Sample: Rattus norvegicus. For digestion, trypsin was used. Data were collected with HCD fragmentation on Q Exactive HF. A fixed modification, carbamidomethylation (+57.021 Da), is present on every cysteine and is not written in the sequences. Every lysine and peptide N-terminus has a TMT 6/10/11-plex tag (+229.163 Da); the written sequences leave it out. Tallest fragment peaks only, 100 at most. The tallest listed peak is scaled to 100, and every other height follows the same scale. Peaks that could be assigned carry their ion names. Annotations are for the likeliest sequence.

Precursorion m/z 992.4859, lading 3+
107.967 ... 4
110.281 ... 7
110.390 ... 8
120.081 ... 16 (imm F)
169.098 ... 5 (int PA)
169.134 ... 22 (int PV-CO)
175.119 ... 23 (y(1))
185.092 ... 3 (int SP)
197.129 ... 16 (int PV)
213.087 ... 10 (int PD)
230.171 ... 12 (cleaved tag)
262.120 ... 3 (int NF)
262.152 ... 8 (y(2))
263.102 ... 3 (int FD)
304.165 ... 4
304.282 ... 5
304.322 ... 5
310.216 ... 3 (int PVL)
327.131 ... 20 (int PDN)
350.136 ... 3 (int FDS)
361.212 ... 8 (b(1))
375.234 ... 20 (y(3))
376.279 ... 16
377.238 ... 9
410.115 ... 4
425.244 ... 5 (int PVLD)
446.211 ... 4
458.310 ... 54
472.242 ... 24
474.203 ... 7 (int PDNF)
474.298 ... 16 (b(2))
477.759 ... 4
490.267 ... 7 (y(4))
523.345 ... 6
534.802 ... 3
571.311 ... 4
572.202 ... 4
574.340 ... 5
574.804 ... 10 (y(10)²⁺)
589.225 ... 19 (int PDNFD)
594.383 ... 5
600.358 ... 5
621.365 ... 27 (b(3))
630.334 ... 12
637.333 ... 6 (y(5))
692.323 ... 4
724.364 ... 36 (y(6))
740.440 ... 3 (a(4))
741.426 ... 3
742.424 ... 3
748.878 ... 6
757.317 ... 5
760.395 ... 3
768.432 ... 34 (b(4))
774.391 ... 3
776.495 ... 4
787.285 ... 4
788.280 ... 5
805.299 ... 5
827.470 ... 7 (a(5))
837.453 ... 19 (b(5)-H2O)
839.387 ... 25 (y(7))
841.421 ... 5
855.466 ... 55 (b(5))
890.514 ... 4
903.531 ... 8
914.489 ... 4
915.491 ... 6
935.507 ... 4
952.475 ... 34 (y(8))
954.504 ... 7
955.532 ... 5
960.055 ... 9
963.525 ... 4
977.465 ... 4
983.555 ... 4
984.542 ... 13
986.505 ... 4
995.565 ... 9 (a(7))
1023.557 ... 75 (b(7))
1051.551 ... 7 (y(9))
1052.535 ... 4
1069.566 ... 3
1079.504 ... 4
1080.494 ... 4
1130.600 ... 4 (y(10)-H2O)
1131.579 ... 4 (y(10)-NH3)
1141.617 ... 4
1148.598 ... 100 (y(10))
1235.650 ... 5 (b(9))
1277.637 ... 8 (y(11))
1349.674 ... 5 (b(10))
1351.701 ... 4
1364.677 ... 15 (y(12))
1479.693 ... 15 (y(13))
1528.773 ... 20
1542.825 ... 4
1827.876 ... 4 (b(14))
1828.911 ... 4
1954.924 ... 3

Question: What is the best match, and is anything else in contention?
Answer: MLFFSPAPDNFDSEPVLDSFDLSR (prob. 99%)

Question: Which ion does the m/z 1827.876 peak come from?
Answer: The signal at m/z 1827.876 is annotated b(14): the first 14 residues (MLFFSPAPDNFDSE), charge 1+.